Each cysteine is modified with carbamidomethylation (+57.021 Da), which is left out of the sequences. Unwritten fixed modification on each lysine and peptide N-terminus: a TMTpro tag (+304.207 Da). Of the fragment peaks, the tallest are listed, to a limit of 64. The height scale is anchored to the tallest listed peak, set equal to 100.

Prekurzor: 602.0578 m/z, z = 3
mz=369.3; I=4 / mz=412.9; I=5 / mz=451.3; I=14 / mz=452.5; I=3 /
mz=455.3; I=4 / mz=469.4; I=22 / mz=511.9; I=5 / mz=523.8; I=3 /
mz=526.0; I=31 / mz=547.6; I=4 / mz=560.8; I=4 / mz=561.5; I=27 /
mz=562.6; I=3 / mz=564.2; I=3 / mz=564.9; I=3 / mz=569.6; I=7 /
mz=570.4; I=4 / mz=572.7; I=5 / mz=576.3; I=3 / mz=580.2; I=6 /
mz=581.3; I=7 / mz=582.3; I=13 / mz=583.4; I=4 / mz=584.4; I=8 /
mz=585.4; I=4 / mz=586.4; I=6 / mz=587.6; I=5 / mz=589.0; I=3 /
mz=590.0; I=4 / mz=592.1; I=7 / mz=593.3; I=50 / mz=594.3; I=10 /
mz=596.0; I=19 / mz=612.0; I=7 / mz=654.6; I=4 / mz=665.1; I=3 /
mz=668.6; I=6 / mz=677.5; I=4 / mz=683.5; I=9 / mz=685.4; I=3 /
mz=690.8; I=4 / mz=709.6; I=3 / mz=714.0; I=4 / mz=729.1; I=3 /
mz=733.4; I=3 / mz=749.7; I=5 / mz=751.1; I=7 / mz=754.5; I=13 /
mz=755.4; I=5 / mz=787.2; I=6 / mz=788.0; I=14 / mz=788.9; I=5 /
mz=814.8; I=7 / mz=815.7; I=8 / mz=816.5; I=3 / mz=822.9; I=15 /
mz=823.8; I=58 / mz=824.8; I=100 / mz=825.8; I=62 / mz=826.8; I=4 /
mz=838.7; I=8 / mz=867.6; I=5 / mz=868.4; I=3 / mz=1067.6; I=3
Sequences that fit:
- KSLLATMK - 99%
Mods: only the fixed ones
Precursor error: +2.3 ppm
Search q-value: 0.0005
Protein: Desmoplakin (DSP, P15924)
Residues: 822-829
Taxon: Homo sapiens
Neutral mass: 1803.152 Da
Fragment ions:
451.3 y1
452.5 y1+i
469.4 b3^2
526.0 b4^2
561.5 b5^2
582.3 y2
583.4 y2+i
596.0 p-H2O^3
683.5 y3
709.6 a1
754.5 y4
755.4 y4+i
824.8 b2
825.8 b2+i
867.6 y5
1067.6 y7

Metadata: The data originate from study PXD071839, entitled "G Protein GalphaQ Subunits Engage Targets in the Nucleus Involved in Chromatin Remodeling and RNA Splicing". The sample derives from Homo sapiens. The digestion used trypsin. Instrument and fragmentation method: Orbitrap Fusion, CID. MS2 resolution: low (0.5 m/z tolerance).